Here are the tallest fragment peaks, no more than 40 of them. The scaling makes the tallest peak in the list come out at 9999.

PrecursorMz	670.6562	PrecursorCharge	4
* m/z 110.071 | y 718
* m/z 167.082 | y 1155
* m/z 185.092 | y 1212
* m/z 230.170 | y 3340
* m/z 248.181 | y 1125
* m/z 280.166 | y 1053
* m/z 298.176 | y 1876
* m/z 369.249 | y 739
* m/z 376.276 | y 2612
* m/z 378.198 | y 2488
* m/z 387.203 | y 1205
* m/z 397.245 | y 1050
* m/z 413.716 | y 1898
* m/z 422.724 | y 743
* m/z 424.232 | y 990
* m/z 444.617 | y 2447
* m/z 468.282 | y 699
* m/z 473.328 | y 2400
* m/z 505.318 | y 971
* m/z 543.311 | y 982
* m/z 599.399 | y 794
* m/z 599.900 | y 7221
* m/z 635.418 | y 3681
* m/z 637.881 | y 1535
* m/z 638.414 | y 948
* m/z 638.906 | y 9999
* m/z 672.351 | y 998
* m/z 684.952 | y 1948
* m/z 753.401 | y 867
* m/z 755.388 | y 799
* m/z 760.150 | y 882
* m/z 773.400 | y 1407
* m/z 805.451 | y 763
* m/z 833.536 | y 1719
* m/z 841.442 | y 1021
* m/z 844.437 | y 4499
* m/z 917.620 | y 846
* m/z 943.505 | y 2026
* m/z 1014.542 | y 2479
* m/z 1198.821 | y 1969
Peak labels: 167.082 = int. PS-H2O; 185.092 = int. PS; 230.170 = tag ion; 280.166 = int. PSL-H2O; 298.176 = int. PSL; 376.276 = y1; 397.245 = int. PSLV; 468.282 = int. PSLVA; 473.328 = y2; 543.311 = b3; 599.900 = y7^2; 635.418 = y8^2; 672.351 = b4; 684.952 = y9^2; 755.388 = b5-H2O; 773.400 = b5; 833.536 = y12^2; 844.437 = b6; 917.620 = y4; 943.505 = b7; 1014.542 = b8
Putative peptide: (tmt)-QGQETAVAPSLVAPALSK(tmt)PK(tmt) (0.99)
Mods: a TMT 6/10/11-plex tag on the N-terminus, a TMT 6/10/11-plex tag on K18 and a TMT 6/10/11-plex tag on K20
Elemental formula: C112[13C]12H210N27[15N]3O34
Calculated monoisotopic mass: 2678.5939 Da
Error: +0.7 ppm
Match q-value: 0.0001
Protein match: Microtubule-associated protein RP/EB family member 1 (Mapre1, Q66HR2)
Neutral mass: 2678.596 Da
Residues whose order the peaks leave open: Q1-Q3, P9-L11, P14-L16, S17-K18

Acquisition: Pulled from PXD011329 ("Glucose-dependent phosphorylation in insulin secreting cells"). Organism(s): Rattus norvegicus. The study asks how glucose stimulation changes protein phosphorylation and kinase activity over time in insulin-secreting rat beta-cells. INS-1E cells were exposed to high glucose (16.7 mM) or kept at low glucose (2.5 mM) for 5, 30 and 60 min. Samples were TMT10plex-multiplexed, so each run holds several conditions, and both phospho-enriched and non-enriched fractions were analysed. The digest was prepared with trypsin. MS instrument: LTQ Orbitrap Elite.